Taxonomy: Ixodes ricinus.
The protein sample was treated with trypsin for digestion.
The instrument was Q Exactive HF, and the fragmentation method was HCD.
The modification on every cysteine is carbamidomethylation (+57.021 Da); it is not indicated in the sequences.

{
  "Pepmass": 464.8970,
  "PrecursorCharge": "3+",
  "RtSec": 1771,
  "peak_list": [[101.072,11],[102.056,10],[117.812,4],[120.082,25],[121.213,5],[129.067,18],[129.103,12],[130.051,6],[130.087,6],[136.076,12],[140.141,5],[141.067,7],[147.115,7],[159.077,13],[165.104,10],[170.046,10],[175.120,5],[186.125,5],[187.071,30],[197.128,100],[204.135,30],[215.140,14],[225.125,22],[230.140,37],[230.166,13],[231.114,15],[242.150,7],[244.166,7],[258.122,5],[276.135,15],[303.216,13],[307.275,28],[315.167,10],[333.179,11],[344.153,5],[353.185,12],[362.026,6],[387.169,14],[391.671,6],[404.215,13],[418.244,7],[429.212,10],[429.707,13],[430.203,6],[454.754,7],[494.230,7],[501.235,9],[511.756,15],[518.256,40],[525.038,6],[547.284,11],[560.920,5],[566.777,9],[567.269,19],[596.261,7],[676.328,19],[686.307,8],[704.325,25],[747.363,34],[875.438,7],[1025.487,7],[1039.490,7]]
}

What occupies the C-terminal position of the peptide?
K (lysine).

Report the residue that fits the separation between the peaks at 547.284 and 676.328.
gap=129.044; residue=glutamate (E); residue mass=129.043

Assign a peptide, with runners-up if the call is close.
ELQFQAEEDRK
Match confidence: 0.99

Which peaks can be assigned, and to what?
101.072: imm. Q, 102.056: a1, 120.082: imm. F, 129.103: y1-H2O, 130.087: y1-NH3, 147.115: y1, 215.140: a2, 225.125: b2-H2O, 303.216: y2, 353.185: b3-H2O, 418.244: y3, 429.212: y7-H2O 2+, 429.707: y7-NH3 2+, 501.235: b4-NH3, 511.756: y8 2+, 518.256: b4, 547.284: y4, 566.777: y9-H2O 2+, 567.269: y9-NH3 2+, 676.328: y5, 747.363: y6, 875.438: y7

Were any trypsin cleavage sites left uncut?
Cleavage was missed after R10, for a total of 1.

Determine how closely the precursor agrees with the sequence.
The calculated m/z is 464.8966, so the error is +0.8 ppm.